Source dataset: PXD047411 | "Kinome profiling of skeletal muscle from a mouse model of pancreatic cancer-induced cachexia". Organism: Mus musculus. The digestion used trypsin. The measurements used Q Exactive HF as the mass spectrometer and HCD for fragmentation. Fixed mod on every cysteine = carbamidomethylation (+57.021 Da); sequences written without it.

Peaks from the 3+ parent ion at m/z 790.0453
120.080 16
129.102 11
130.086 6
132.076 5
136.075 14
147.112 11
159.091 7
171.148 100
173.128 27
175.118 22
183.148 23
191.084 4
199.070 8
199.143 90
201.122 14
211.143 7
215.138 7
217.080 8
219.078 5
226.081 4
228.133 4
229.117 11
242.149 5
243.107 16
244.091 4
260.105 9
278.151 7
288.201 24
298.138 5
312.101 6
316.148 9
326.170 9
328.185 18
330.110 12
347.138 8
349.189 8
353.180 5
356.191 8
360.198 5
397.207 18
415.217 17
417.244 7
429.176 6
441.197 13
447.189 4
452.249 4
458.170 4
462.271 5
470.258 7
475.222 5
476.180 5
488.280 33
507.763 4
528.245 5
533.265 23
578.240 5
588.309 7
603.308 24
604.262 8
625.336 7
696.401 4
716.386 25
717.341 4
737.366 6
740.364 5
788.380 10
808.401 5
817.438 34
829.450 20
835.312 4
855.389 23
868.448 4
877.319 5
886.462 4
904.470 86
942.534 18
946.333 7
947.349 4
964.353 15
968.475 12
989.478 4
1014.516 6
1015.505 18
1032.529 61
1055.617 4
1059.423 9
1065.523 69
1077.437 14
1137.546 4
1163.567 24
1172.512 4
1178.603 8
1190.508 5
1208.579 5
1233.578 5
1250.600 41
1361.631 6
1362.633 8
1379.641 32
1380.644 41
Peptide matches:
- SLGDMSDEELLLPIDDYLAMK 98%
Modifications: none; Elemental formula: C103H166N22O37S2; Share of listed intensity explained: 24%; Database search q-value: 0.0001; Protein: Titin (Ttn, A2ASS6); Organism: Mus musculus; Neutral mass: 2367.114 Da
Fragment matches:
129.102 → y1-H2O
130.086 → y1-NH3
136.075 → Imm-Y
147.112 → y1
173.128 → a2
201.122 → b2
278.151 → y2
326.170 → internal PID
349.189 → y3
441.197 → internal PIDD
462.271 → y4
533.265 → y9 2+
604.262 → internal PIDDY
625.336 → y5
717.341 → internal PIDDYL
740.364 → y6
835.312 → b8
855.389 → y7
946.333 → b9-H2O
964.353 → b9
968.475 → y8
989.478 → y17-H2O 2+
1059.423 → b10-H2O
1065.523 → y9
1077.437 → b10
1172.512 → b11-H2O
1178.603 → y10
Apparently also in the isolation window: VVESMQSTLDAEIR (2+), giving y1 175.118, b2 199.143, y2 288.201, b3 328.185, b4 415.217, y3 417.244, y4 488.280, y5 603.308, y6 716.386, y7 817.438, y8 904.470, y9 1032.529, y10 1163.567, y11 1250.600, y12 1379.641